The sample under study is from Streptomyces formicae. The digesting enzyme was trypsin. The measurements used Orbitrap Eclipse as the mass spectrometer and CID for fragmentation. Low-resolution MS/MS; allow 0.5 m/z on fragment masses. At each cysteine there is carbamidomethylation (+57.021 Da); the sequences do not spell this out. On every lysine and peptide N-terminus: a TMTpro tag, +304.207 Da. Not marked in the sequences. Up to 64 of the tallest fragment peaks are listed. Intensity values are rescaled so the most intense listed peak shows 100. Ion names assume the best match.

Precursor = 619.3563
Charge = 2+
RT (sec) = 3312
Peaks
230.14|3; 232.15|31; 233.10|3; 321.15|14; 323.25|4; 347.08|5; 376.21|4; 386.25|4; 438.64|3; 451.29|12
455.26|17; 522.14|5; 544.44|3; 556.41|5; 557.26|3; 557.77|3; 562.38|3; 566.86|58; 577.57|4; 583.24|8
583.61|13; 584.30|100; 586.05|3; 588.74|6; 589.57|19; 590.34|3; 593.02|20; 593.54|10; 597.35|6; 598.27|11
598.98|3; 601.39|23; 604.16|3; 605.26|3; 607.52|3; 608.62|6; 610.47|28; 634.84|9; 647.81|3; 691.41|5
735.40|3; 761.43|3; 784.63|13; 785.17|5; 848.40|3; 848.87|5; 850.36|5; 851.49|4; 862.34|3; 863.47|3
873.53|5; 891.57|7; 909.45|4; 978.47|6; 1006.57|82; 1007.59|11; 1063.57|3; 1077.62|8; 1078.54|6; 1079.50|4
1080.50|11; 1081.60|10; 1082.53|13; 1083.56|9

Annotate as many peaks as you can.
y2 = 232.15; y3 = 347.08; y7 = 761.43; y8 = 862.34; b1 = 376.21; b4 = 691.41; b6 = 891.57; b7 = 1006.57; b8 = 1063.57; b6-H2O = 873.53; a3 = 562.38; parent-H2O++ = 610.47; b7 isotope = 1007.59

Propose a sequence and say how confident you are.
  ATLTSLDGR [confident]

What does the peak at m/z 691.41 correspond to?
Ion: b4. m/z: 691.41. Corresponds to the first 4 residues (ATLT), charge 1+.

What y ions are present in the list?
y2, y3, y7 and y8.